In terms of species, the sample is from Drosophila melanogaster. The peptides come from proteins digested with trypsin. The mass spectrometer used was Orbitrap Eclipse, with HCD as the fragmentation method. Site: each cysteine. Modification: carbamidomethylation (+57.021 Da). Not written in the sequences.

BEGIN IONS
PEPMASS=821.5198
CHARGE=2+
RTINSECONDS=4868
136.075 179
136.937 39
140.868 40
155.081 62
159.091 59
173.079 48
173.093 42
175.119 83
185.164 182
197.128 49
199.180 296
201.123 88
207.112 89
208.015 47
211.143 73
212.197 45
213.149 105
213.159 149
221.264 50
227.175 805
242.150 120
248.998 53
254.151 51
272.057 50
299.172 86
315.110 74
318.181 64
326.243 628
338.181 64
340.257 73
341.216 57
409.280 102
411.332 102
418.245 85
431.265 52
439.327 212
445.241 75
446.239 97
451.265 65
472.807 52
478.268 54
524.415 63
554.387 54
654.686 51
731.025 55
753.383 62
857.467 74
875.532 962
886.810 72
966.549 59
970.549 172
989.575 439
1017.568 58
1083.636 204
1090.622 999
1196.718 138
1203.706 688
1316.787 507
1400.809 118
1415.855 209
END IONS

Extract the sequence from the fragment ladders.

The precursor sits at m/z 821.5198 with charge 2+, so the neutral mass is 1641.025 Da.

With water plus a proton (19.018) as the starting point, the y ladder from the C-terminus reads:
y1 175.119: +156.101 = R
y2 338.181: +163.062 = Y
y3 451.265: +113.084 = L/I
y? 875.532: +424.267 = an unassigned stretch
y? 989.575: +114.043 = N
y? 1090.622: +101.047 = T
y? 1203.706: +113.084 = L/I
y? 1316.787: +113.081 = L/I
y? 1415.855: +99.068 = V
Gap between the last y ion and the whole peptide (MH+): 226.18 = tentatively L/I + L/I

Start at 1.007 (a proton) and follow the b series from the N-terminus:
b2 227.175: +226.168 = tentatively L/I + L/I
b3 326.243: +99.068 = V
b4 439.327: +113.084 = L/I

These singly charged ions give only part of the sequence: <gap 226.168>VLLTN<gap 424.267>LYR. L = Leu or Ile.

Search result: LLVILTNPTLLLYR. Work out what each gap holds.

226.168 = LL (calculated 226.168)
424.267 = PTLL (calculated 424.269)
Whole peptide: calculated 1641.023 Da, measured 1641.025.

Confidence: high, 99%
Peak identities: y9 at 1090.622, y7 at 875.532, b2 at 227.175, y10 at 1203.706, b3 at 326.243, y11 at 1316.787, y8 at 989.575, a2 at 199.180, b4 at 439.327, y12 at 1415.855, int. LV-CO at 185.164, imm. Y at 136.075, int. LV at 213.159, a4 at 411.332, y1 at 175.119, int. LLL at 340.257, y3 at 451.265, y2 at 338.181